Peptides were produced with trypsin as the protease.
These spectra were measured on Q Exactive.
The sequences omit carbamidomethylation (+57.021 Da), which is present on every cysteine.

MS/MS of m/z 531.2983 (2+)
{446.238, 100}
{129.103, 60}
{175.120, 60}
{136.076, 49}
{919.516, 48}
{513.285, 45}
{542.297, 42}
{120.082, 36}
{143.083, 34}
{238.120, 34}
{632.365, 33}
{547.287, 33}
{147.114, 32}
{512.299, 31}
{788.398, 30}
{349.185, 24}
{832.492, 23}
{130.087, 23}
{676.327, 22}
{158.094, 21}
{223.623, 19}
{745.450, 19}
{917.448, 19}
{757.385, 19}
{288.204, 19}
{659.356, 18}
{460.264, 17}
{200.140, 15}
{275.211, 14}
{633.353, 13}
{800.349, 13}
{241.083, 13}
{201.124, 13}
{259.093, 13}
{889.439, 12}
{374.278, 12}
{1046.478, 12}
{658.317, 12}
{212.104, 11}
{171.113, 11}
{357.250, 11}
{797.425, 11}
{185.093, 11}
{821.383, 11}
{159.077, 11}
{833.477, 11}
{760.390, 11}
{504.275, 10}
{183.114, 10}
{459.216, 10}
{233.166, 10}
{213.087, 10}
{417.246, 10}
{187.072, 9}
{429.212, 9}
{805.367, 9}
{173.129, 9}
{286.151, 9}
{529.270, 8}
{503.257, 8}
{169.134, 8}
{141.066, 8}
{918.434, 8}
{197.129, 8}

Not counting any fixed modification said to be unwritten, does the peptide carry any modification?
No, nothing to report.

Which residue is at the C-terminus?
Residue: lysine (K).

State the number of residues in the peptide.
A total of 10 residues.

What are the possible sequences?
AASSLEEVKK
How sure: firm, 99%

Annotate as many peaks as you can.
147.114 y1+
275.211 y2+
374.278 y3+
632.365 y5+
745.450 y6+
832.492 y7+
919.516 y8+
460.264 y8++
143.083 b2+
129.103 y1-H2O+
130.087 y1-NH3+
357.250 y3-NH3+
212.104 b3-H2O+
459.216 int SLEE

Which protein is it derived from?
Succinate--CoA ligase [ADP-forming] subunit beta, mitochondrial (At2g20420, O82662), residues 50 to 59 (shared; other genes: 2).

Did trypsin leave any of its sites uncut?
n = 1; after K9.

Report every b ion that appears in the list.
b2.

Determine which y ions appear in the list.
y1, y2, y3, y5, y6, y7 and y8.